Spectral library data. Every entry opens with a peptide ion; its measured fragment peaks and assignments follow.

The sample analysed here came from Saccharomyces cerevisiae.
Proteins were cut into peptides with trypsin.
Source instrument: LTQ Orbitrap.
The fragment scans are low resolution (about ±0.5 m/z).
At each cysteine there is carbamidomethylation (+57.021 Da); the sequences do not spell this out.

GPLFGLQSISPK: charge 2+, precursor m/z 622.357
331.25 28 y3
387.30 11 a4
531.36 17 y5
536.62 21
549.64 12
557.71 18
558.46 13
564.87 11
567.01 12
585.20 16
590.16 22
591.07 16
591.80 17
592.67 15
593.54 15
598.57 11
599.80 50
600.51 33
603.70 30
604.72 58
605.63 17
606.33 25
607.25 29
608.22 23
609.37 31
610.40 37
612.23 51
613.17 100 parent-H2O^2+
614.02 15
659.49 12 y6
676.04 11
685.02 13
711.54 16
772.67 11
829.59 49 y8
871.46 16
872.47 12
895.51 18 b9-H2O
913.46 22 b9
976.59 32 y9
Confidence: firm

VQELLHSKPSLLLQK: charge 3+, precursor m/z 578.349
228.28 5 b2
303.39 8
362.12 6
400.03 9 y7^2+
416.23 13
444.22 5
452.15 8 b4-H2O
460.73 7
461.37 12
535.40 10
539.66 13
548.37 5
552.77 6
555.23 9
559.21 8
559.84 8
560.47 7 b10^2+
561.19 13
562.11 10
563.78 6
565.81 13
566.92 47 y10-H2O^2+
568.64 26
569.57 15
606.55 6
632.39 8 y11^2+
689.25 11 y12^2+
693.58 36
694.58 11
708.32 7
721.42 6
744.77 23
753.75 100 y13^2+
792.60 15
793.81 6
798.60 20 y7
799.58 7 y7 M+1
809.04 10
817.61 9 y14^2+
920.71 10
Confidence: firm

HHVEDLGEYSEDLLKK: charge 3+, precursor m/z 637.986
258.12 7
275.18 14 y2 or b2
459.49 8 b8^2+
498.30 12 y8^2+
499.10 6
501.42 8 y4
554.02 6 y9-H2O^2+
563.11 5 y9^2+
591.45 10 y10^2+
592.57 100 y15^3+
597.59 6
616.47 9 y5
617.67 7
618.41 11 b5
619.46 9
620.39 9
625.73 26
626.57 30
628.70 10
647.85 7 y11^2+
705.52 5 y12^2+
706.48 16 b12^2+
731.43 11 b6
745.50 7 y6
762.76 7 b13^2+
770.07 20 y13^2+
788.29 7 b7
810.54 6
819.39 55 b14^2+ or y14^2+
820.12 42
826.82 6
827.53 22
832.44 21 y7
833.48 6 y7 M+1
856.00 16
888.31 43 y15^2+
917.35 19 b8
918.40 9 b8 M+1
995.45 13 y8
996.48 6 y8 M+1
Confidence: firm